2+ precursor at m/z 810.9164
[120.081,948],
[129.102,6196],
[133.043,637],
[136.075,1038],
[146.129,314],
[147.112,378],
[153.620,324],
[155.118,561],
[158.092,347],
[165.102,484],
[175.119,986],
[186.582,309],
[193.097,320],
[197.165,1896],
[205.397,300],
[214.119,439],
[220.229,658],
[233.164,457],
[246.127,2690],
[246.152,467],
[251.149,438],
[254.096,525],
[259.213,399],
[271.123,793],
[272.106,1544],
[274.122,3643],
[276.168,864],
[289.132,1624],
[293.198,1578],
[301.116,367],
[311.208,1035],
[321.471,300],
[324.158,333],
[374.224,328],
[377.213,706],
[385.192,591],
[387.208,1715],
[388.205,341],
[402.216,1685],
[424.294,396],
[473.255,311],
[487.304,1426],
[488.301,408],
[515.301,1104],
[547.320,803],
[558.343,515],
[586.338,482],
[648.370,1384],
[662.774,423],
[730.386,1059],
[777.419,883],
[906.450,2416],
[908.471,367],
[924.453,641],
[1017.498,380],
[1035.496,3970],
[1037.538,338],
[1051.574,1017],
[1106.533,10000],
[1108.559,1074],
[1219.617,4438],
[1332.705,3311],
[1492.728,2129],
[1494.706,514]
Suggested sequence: KC(+57.02)LIAEEETGLTTR
Estimated probability: 99%
Monoisotopic mass: 1619.8189 Da | Matched intensity: 66% | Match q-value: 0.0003 | Observed mass: 1619.818 Da | Stretches of unproven order: G10-L11
Peaks accounted for: y1 at 175.12 | y2 at 276.17 | y3 at 377.21 | y5 at 547.32 | y6 at 648.37 | y7 at 777.42 | y8 at 906.45 | y9 at 1035.50 | y10 at 1106.53 | y11 at 1219.62 | y12 at 1332.71 | y13 at 1492.73 | b2 at 289.13 | b3 at 402.22 | b4 at 515.30 | b5 at 586.34 | y1-NH3 at 158.09 | y9-H2O at 1017.50 | b2-H2O at 271.12 | b2-NH3 at 272.11 | b3-NH3 at 385.19 | a3 at 374.22 | a4 at 487.30 | a5 at 558.34 | internal C(+57.02)L-CO at 246.13 | internal C(+57.02)L at 274.12 | internal C(+57.02)LI at 387.21 | Imm-C(cam) at 133.04

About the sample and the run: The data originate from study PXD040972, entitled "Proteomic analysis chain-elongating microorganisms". Sample conditions: organism: Clostridium kluyveri-dominated enrichment culture; material: cell pellet; medium: mineral medium. Peptides were generated by digestion with trypsin. MS/MS on Q Exactive, fragmentation by HCD.